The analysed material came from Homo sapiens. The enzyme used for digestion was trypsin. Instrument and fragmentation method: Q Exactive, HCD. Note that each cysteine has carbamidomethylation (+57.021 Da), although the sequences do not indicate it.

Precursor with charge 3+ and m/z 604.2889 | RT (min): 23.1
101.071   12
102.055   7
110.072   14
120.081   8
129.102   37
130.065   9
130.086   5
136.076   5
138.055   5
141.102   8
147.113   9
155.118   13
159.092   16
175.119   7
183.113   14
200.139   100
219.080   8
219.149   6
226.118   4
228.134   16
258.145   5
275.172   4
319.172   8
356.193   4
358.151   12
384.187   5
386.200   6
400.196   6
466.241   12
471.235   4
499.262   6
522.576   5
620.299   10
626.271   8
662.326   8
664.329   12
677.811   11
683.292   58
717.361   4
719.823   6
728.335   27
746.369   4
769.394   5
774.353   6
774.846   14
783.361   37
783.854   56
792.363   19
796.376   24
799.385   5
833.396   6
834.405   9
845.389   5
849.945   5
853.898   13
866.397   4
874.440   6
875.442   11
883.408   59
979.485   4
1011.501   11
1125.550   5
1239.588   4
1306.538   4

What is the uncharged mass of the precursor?
M = (m/z − 1.00728) × 3 = 1809.845 Da.

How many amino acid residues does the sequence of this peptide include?
Number of residues: 16.

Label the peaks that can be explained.
175.119 -> y_1+; 319.172 -> y_3+; 466.241 -> y_4+; 626.271 -> y_5+; 683.292 -> y_6+; 796.376 -> y_7+; 883.408 -> y_8+; 1011.501 -> y_9+; 1125.550 -> y_10+; 1239.588 -> y_11+; 620.299 -> y_11++; 677.811 -> y_12++; 728.335 -> y_13++; 792.363 -> y_14++; 228.134 -> b_2+; 356.193 -> b_3+; 719.823 -> y_13-NH3++; 783.361 -> y_14-H2O++; 783.854 -> y_14-NH3++; 200.139 -> a_2+; 258.145 -> internal SIG; 101.071 -> imm Q; 120.081 -> imm F

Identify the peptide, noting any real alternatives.
NIQTDNNKSIGCFGSR
Confidence: 99%

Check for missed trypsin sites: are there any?
No cut occurred after K8, so the count is 1.